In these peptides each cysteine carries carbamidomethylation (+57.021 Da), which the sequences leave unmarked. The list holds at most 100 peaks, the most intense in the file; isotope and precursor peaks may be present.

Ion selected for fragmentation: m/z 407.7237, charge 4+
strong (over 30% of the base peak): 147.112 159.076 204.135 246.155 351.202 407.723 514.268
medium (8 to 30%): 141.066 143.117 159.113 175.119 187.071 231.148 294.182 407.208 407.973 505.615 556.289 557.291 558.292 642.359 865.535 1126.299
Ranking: {"DALKSSVDAVKYFGK": 0.99}
Modifications: none; Chemical formula: C74H118N18O23; Error: +2.4 ppm; Matched intensity: 65%; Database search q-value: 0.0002; Protein match: Collagen alpha-1(VI) chain (COL6A1, P12109); Species: Homo sapiens
Assignments:
mz,ion
147.112,y1
159.076,a2
187.071,b2
204.135,y2
351.202,y3
407.723,precursor^4+
407.973,precursor^4+ iso1
514.268,y4
557.291,y10^2+
642.359,y5

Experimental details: The specimen is from Homo sapiens. Experimental condition: clinical group: healthy. Digestion enzyme: trypsin. Instrument: Q Exactive; fragmentation: HCD.